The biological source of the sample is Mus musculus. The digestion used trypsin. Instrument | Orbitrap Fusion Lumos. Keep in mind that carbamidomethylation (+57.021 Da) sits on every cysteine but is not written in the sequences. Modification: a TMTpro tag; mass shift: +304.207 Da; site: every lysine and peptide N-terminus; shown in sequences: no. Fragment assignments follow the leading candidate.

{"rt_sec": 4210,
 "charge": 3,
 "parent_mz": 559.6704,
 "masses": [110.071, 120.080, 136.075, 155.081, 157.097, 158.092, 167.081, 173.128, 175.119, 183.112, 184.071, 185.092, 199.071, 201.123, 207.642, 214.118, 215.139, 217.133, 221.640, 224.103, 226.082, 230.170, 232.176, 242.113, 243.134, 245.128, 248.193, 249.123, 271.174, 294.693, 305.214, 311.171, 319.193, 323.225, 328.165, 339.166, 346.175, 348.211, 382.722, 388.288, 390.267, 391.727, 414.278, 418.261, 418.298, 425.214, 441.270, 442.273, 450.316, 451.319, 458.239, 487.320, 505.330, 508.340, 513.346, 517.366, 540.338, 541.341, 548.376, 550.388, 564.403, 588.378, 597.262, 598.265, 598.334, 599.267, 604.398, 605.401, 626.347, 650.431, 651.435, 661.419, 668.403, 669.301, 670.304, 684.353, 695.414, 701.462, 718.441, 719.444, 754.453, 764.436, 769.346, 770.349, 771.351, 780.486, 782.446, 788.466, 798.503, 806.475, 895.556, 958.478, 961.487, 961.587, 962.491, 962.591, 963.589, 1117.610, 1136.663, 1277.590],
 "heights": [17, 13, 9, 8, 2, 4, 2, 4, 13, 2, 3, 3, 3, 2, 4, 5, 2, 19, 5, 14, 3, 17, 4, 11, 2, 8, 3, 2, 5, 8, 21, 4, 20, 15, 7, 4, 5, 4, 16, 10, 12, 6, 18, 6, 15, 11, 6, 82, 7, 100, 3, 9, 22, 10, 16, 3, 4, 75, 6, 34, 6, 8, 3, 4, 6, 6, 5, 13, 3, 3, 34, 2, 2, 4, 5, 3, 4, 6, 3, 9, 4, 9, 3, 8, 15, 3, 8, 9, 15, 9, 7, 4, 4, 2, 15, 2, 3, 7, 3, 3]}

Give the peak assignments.
y1 (451.32), b1 (442.27), b2 (541.34), y3 (651.44), y2 (550.39), cleaved tag (305.21), int. PF-CO (217.13), a1 (414.28), imm(H) (110.07), b5-H2O++ (382.72), a2 (513.35), y4 (798.50), int. PGS-H2O (224.10), imm(F) (120.08), int. PGS (242.11), b5-H2O (764.44), int. PG (155.08), b5 (782.45), int. PF (245.13), int. PFT-H2O (328.17), y5 (895.56), b5++ (391.73), b1++ (221.64), int. PFT (346.18), b2++ (271.17), b4 (695.41), b4++ (348.21), int. TV-CO (173.13), a5 (754.45), int. PGSP (339.17), y4-H2O (780.49), y8 (1136.66), int. SP (185.09), int. SP-CO (157.10), int. TV-H2O (183.11), int. FT (249.12), int. TV (201.12), int. SP-H2O (167.08)

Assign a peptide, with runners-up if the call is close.
HVPGSPFTVK (0.99)

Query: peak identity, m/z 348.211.
The ion at m/z 348.211 is b4++, corresponding to the first 4 residues (HVPG), charge 2+.

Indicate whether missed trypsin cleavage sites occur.
Count: 0.